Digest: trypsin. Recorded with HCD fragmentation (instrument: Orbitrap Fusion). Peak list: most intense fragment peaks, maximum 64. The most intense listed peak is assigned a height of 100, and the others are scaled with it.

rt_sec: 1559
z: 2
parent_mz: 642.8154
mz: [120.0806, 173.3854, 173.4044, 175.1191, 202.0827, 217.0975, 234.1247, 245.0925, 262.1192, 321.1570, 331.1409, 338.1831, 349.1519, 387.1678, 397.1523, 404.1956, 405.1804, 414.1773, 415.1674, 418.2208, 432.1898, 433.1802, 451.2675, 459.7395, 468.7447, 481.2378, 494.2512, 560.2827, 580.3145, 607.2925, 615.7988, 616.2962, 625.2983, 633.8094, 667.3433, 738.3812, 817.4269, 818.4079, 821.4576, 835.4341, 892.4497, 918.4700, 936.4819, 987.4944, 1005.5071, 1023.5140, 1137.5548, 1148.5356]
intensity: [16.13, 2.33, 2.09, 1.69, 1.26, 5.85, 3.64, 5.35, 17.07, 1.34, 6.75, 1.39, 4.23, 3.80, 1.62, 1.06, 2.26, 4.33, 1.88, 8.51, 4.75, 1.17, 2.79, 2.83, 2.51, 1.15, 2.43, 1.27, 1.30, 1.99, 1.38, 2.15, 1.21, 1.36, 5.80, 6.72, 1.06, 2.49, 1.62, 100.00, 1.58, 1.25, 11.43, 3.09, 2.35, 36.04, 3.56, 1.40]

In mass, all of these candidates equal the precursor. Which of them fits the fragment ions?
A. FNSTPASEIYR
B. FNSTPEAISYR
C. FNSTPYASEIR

Selected: A, FNSTPASEIYR.

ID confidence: near certain
Assignments:
immonium F 120.0806
y1 175.1191
internal-NS 202.0827
a2 234.1247
b2-NH3 245.0925
b2 262.1192
a3 321.1570
b3-H2O 331.1409
y2 338.1831
b3 349.1519
y7++ 418.2208
b4-H2O 432.1898
y3 451.2675
y8-H2O++ 459.7395
y8++ 468.7447
y10-H2O++ 560.2827
y4 580.3145
precursor-H2O++ 633.8094
y5 667.3433
y6 738.3812
y7-H2O 817.4269
y7-NH3 818.4079
y7 835.4341
y8-H2O 918.4700
y8 936.4819
y9-H2O 1005.5071
y9 1023.5140
y10 1137.5548